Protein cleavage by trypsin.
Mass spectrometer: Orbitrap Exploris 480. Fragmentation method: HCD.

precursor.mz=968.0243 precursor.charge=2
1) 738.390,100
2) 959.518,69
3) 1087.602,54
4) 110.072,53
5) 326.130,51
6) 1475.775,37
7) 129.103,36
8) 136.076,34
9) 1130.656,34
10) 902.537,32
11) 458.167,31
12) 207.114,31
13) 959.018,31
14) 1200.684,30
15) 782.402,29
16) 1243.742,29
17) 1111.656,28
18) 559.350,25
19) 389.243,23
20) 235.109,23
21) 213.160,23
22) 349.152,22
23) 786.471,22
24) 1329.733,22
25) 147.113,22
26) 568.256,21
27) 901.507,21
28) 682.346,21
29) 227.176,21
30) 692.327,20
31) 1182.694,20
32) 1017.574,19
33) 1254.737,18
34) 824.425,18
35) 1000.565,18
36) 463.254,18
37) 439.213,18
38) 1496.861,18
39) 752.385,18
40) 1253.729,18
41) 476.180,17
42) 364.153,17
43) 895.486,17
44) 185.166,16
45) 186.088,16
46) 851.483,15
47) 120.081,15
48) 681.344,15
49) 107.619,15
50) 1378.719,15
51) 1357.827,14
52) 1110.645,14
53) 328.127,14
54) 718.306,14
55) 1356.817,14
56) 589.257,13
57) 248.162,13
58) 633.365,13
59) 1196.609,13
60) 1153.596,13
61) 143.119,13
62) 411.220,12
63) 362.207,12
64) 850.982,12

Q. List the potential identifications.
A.
#1 QGYSGLEISVDNIGIIEK (90%)

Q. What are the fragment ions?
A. 129.10 (y1-H2O), 136.08 (Y immonium), 147.11 (y1), 186.09 (b2), 349.15 (b3), 389.24 (y3), 476.18 (b5-NH3), 559.35 (y5), 589.26 (b6-NH3), 718.31 (b7-NH3), 786.47 (y7), 901.51 (y8), 959.02 (p-H2O++), 959.52 (p-H2O++ 13C), 1000.57 (y9), 1087.60 (y10), 1182.69 (y11-H2O), 1200.68 (y11), 1329.73 (y12)
Probably mixed in: MGHIELAAPVAHIWFLK (2+, m/z 967.04): 326.13 (b3), 439.21 (b4), 568.26 (b5), 681.34 (b6), 1110.65 (y9)